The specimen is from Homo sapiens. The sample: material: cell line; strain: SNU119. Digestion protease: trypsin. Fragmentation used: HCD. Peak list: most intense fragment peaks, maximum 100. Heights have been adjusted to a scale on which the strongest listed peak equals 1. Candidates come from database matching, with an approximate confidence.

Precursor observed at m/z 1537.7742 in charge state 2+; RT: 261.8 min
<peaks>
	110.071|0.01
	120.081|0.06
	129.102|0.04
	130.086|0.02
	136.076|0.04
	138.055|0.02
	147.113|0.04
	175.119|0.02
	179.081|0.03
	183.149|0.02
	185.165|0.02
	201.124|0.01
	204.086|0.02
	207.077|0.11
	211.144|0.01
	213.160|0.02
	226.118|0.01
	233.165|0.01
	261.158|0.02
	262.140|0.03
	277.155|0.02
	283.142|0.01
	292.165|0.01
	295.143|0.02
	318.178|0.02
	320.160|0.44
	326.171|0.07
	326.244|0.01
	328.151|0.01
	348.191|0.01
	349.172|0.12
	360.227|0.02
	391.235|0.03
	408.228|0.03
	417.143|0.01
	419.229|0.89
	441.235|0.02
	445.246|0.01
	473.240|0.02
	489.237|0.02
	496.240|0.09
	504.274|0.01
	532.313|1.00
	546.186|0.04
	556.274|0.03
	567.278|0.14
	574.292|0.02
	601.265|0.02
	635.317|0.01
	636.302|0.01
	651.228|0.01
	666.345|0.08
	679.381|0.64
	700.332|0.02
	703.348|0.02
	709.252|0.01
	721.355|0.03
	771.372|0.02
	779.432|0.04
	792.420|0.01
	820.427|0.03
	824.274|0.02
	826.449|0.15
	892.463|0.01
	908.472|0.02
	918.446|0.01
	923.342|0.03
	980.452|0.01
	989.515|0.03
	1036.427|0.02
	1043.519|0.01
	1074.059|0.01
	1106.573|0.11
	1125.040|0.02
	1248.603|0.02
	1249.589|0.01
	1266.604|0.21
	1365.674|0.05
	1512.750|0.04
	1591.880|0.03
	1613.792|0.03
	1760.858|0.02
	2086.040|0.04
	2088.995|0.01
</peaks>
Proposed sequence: (carb)-YLVLFFYPLDFTFVC(cam)PTEIVAFSDK, probability 99%
Matched intensity: 89%; Observed mass: 3073.534 Da
Fragment matches: 120.081 = immonium F, 129.102 = y1-H2O, 130.086 = y1-NH3, 136.076 = immonium Y, 147.113 = y1, 179.081 = a1, 183.149 = PL-CO internal, 185.165 = LV-CO internal, 207.077 = b1, 211.144 = PL internal, 213.160 = LV internal, 233.165 = LF-CO internal, 261.158 = LF internal, 262.140 = y2, 292.165 = a2, 295.143 = FF internal, 320.160 = b2, 326.171 = PLD internal, 326.244 = LVL internal, 328.151 = PTE internal, 348.191 = TFV internal, 349.172 = y3, 360.227 = VLF internal, 391.235 = a3, 408.228 = LFF internal, 419.229 = b3, 441.235 = PTEI internal, 473.240 = PLDF internal, 489.237 = YPLD internal, 496.240 = y4, 532.313 = b4, 567.278 = y5, 574.292 = PLDFT internal, 666.345 = y6, 679.381 = b5, 721.355 = PLDFTF internal, 779.432 = y7, 826.449 = b6, 908.472 = y8, 989.515 = b7, 1043.519 = y18^2+, 1106.573 = y10, 1125.040 = y19^2+, 1248.603 = y11-H2O, 1249.589 = y11-NH3, 1266.604 = y11, 1365.674 = y12, 1512.750 = y13, 1613.792 = y14, 1760.858 = y15